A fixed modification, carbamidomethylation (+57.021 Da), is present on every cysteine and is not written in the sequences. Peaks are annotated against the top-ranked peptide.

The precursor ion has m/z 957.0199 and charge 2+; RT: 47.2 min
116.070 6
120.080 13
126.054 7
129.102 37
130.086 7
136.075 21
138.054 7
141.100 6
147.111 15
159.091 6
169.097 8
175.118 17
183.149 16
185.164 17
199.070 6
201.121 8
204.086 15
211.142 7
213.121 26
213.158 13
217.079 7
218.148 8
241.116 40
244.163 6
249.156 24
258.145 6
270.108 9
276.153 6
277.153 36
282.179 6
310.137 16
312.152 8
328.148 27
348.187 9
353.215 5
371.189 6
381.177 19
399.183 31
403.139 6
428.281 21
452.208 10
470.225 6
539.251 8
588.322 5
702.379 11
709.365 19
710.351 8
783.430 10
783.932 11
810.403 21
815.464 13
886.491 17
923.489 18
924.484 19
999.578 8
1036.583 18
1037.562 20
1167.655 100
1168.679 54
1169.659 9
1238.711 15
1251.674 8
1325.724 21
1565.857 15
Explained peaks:
129.102,y1-H2O
130.086,y1-NH3
136.075,immonium Y
147.111,y1
249.156,a2
258.145,y2-H2O
276.153,y2
277.153,b2
282.179,internal-PAL
310.137,internal-PE(me)S-H2O
312.152,internal-APE(me)
328.148,internal-PE(me)S
348.187,b3
353.215,internal-APAL
371.189,internal-QIE
399.183,internal-APE(me)S
702.379,y6
783.430,y15 2+
783.932,y15 2+ M+1
815.464,y7
886.491,y8
999.578,y9
1167.655,y11
1238.711,y12
1325.724,b13
1565.857,y15
Assignment: LYAPE(me)SAPALALNAQIEK (confidence 85%)
PTMs: methylation on E5 | Chemical formula: C87H141N21O27 | Residues whose order the peaks leave open: L1-Y2, P4-S6, P8-A9, A14-I16

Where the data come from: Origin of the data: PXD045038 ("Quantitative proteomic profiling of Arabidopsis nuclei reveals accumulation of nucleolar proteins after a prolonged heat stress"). The sample analysed here came from Arabidopsis thaliana. The digestion used trypsin. Acquisition was done on Q Exactive Plus.